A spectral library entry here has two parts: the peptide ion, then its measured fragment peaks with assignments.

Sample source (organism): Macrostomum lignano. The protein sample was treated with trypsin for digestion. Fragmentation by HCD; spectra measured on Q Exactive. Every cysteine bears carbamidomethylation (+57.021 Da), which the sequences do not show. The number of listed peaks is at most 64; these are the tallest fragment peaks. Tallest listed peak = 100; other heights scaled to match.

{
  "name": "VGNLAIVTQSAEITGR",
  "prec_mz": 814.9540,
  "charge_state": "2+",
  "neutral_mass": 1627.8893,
  "masses": [129.102, 136.076, 157.097, 171.113, 172.072, 175.119, 178.053, 183.113, 185.129, 185.165, 200.140, 208.845, 208.858, 219.113, 228.135, 231.097, 232.141, 237.124, 239.176, 240.135, 257.161, 267.117, 271.140, 285.157, 295.112, 297.155, 299.171, 311.171, 328.199, 333.189, 339.167, 339.202, 342.178, 345.214, 356.193, 356.229, 384.225, 410.240, 427.265, 438.235, 446.273, 452.253, 452.285, 455.261, 466.231, 469.278, 523.323, 540.348, 551.319, 568.344, 575.316, 646.352, 650.389, 733.385, 844.420, 861.445, 918.464, 962.492, 1043.548, 1058.558, 1061.560, 1174.501, 1174.645, 1245.680],
  "heights": [8, 9, 7, 3, 9, 8, 3, 2, 7, 3, 9, 55, 5, 8, 8, 3, 7, 3, 3, 3, 2, 12, 62, 18, 3, 11, 10, 12, 3, 14, 40, 10, 6, 14, 27, 18, 14, 22, 10, 28, 14, 12, 2, 30, 2, 8, 8, 2, 15, 13, 7, 9, 3, 27, 3, 19, 3, 76, 6, 2, 100, 3, 69, 48],
  "ion": ["a2", "", "b2", "", "int. GN", "y1", "", "", "int. LA", "", "int. NL-28", "", "", "", "int. NL", "", "y2", "", "", "", "", "", "b3", "int. GNL", "", "", "int. NLA", "", "", "y3", "", "", "", "", "int. GNLA", "a4", "b4", "", "a5", "b5-17", "y4", "", "", "b5", "", "", "", "a6", "b6-17", "b6", "y5", "y6", "b7-17", "y7", "y8-17", "y8", "", "y9", "y10-18", "", "y10", "", "y11", "y12"]
}
Confidence: 0.99

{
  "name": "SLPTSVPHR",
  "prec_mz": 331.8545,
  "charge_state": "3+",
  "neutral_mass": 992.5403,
  "masses": [102.056, 110.072, 112.087, 115.087, 116.071, 120.081, 128.107, 129.102, 130.065, 130.087, 136.076, 143.118, 147.113, 149.023, 155.082, 157.098, 158.093, 159.092, 159.113, 166.061, 170.060, 171.077, 171.113, 173.129, 175.109, 175.119, 181.098, 189.087, 199.108, 201.124, 205.120, 208.790, 208.799, 215.114, 215.139, 218.150, 233.129, 235.119, 239.114, 243.133, 244.165, 250.119, 265.149, 268.129, 286.140, 288.203, 305.182, 312.178, 314.182, 349.199, 392.205, 401.214, 409.231, 418.266, 419.268, 458.252, 459.254, 508.299, 530.303, 548.310, 562.286, 595.332, 696.380, 706.366],
  "heights": [3, 17, 5, 3, 5, 12, 6, 19, 8, 14, 7, 3, 14, 3, 2, 5, 11, 11, 7, 2, 3, 3, 17, 100, 3, 60, 6, 3, 7, 10, 7, 2, 38, 7, 6, 5, 5, 9, 4, 2, 4, 3, 4, 12, 3, 2, 4, 6, 5, 2, 10, 5, 39, 2, 5, 2, 5, 5, 3, 6, 5, 26, 26, 2],
  "ion": ["", "immonium H", "immonium R-17", "", "", "", "", "", "", "", "", "", "", "", "", "", "y1-17", "", "", "", "", "int. TS-18", "int. PT-28", "a2", "", "y1", "int. PT-18", "int. TS", "int. PT", "b2", "y3^2+", "", "", "", "", "", "", "int. PH", "", "", "", "", "y7^3+", "int. PTS-18", "int. PTS", "", "", "y2", "", "", "y3-17", "b8-18^2+", "y3", "", "", "", "", "y4", "", "", "", "y5", "y6", ""]
}
Confidence: 0.99

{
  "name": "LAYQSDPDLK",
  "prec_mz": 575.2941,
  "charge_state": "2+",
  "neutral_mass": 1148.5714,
  "masses": [101.072, 102.056, 110.072, 115.087, 120.081, 129.103, 130.087, 132.081, 136.076, 145.491, 147.113, 156.077, 157.134, 158.093, 159.092, 159.113, 169.098, 175.119, 178.053, 181.097, 182.129, 183.113, 185.093, 185.128, 197.129, 201.124, 207.113, 209.140, 210.026, 212.103, 213.087, 215.139, 216.098, 226.119, 235.107, 237.135, 242.187, 259.140, 260.197, 275.103, 276.156, 287.316, 292.129, 326.171, 331.125, 375.223, 424.219, 461.254, 472.277, 518.933, 674.335, 685.377, 688.346, 752.042, 784.448, 785.368, 802.391, 874.465, 965.455, 1020.505, 1021.529, 1036.493],
  "heights": [10, 8, 19, 3, 13, 54, 11, 2, 100, 2, 19, 2, 28, 3, 2, 7, 2, 18, 2, 20, 3, 4, 3, 20, 2, 12, 9, 3, 2, 3, 16, 3, 2, 3, 3, 7, 2, 3, 41, 3, 3, 2, 19, 4, 2, 3, 2, 3, 54, 3, 24, 3, 2, 4, 3, 10, 7, 3, 14, 3, 7, 7],
  "ion": ["immonium Q", "", "", "", "", "y1-18", "y1-17", "", "immonium Y", "", "y1", "", "a2", "", "", "", "", "", "", "", "", "", "int. DP-28", "b2", "", "", "int. AY-28", "", "", "", "int. DP", "", "int. QS", "", "int. AY", "", "y2-18", "", "y2", "", "", "", "int. YQ", "int. PDL", "int. QSD", "y3", "", "", "y4", "", "y6", "", "", "", "", "y7-17", "y7", "", "y8", "", "", "y9"]
}
Confidence: 0.99

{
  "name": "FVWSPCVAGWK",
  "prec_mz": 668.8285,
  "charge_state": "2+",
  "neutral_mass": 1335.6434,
  "masses": [103.054, 120.081, 127.087, 129.102, 130.065, 130.086, 132.081, 133.043, 133.086, 147.113, 156.081, 159.092, 170.060, 174.092, 178.053, 187.087, 201.103, 204.135, 219.149, 228.113, 229.097, 230.096, 244.108, 246.123, 247.144, 257.092, 258.091, 258.160, 266.149, 274.118, 275.117, 286.154, 319.160, 329.164, 333.191, 345.122, 357.159, 373.187, 388.201, 390.213, 409.204, 428.196, 433.224, 444.190, 461.250, 485.218, 515.225, 520.255, 554.241, 560.318, 643.302, 671.298, 720.352, 730.333, 817.402, 904.434, 1090.513],
  "heights": [2, 100, 2, 6, 17, 5, 6, 3, 2, 9, 4, 91, 3, 1, 5, 4, 2, 2, 94, 4, 2, 2, 1, 5, 18, 10, 9, 2, 1, 10, 2, 3, 2, 1, 3, 2, 8, 2, 2, 10, 20, 5, 3, 2, 14, 4, 1, 4, 1, 6, 4, 3, 4, 2, 35, 17, 12],
  "ion": ["", "immonium F", "", "y1-18", "", "y1-17", "", "immonium C(cam)", "", "y1", "", "immonium W", "", "", "", "", "", "", "a2", "", "", "int. PC-28", "int. GW", "int. WS-28", "b2", "", "int. PC", "int. VW-28", "", "int. WS", "", "int. VW", "", "", "y2", "int. SPC", "int. PCV", "y3-17", "", "y3", "y7^2+", "int. PCVA", "b3", "int. SPCV", "y4", "int. PCVAG", "", "b4", "", "y5", "", "int. PCVAGW", "y6", "", "y7", "y8", "y9"]
}
Confidence: 0.99